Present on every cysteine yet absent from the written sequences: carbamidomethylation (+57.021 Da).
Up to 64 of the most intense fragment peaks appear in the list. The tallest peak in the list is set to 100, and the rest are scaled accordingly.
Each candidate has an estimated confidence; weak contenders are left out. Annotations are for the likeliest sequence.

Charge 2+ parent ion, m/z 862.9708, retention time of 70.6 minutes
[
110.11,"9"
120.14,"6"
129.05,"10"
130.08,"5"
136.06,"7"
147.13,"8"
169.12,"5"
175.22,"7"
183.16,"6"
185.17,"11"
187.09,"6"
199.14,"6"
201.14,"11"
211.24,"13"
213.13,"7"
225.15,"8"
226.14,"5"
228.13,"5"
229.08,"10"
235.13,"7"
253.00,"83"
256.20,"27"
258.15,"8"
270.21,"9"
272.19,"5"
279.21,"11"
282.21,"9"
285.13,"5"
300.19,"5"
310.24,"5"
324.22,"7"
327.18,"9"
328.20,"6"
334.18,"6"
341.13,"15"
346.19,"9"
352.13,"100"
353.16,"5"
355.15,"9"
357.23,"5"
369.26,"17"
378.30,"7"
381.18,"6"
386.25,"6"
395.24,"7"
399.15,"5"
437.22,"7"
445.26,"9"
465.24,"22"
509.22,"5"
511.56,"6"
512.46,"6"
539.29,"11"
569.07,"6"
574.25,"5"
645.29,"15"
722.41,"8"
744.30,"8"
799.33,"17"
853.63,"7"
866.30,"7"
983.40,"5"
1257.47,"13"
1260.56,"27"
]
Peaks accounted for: y1+ +K (147.13); y3+ +FS (381.18); y5+ +SA (539.29); y8+ +NNV (866.30); y12+ (1260.56); b2+ +DH (253.00); b3+ +V (352.13); b4+ +I (465.24); y1-H2O+ (129.05); b2-H2O+ (235.13); b3-H2O+ (334.18); a2+ (225.15); a3+ (324.22); a4+ (437.22); Imm-H (110.11); Imm-F (120.14); b3+ 13C (353.16)
Match: DHVIPLAINNVSAFSK, probable, 90%
PTMs: none
Error: +0.8 ppm
Backbone bonds with an ion: 7 of 15
Observed mass: 1723.927 Da
Residues whose order the peaks leave open: D1-H2, P5-I8, N9-V11, S12-A13, F14-S15

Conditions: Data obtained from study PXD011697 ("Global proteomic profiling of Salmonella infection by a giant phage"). Species of origin: Salmonella phage SPN3US. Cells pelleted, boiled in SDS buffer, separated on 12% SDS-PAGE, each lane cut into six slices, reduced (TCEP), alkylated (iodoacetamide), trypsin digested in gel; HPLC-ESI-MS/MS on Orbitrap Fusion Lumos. Sample conditions: material: cells; medium: M9CA medium with glucose. Enzyme: trypsin. Spectrometer: Orbitrap Fusion Lumos. Low-resolution MS/MS; allow 0.5 m/z on fragment masses.